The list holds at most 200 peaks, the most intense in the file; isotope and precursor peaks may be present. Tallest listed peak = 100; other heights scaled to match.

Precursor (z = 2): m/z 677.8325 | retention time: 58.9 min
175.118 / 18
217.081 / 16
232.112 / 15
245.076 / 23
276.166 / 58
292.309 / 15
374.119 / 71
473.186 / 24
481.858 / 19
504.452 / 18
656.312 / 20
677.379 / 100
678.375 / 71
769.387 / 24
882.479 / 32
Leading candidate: DEEVLIAHGDTR, almost certain, 99%
Modified residues: none
Chemical formula: C56H91N17O22
Calculated monoisotopic mass: 1353.6525 Da
Precursor error: -1.5 ppm
Matched intensity: 54%
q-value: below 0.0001
Protein: Trk system potassium uptake protein TrkA (trkA, Q9I7B0)
Position in protein: 415-426
Precursor neutral mass: 1353.650 Da
Order not shown by the fragments: D1-E2, A7-D10
Fragment ions: y1 = 175.118; a2 = 217.081; b2 = 245.076; y2 = 276.166; b3 = 374.119; b4 = 473.186; y6 = 656.312; y7 = 769.387; y8 = 882.479

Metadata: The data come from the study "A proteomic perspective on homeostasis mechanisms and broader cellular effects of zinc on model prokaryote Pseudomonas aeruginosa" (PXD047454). The sample material stems from Pseudomonas aeruginosa PAO1. The sample: material: cells; medium: M9 minimal medium; time: 16 h (mid-log phase). Proteins were digested with trypsin. Instrument for these spectra: Q Exactive.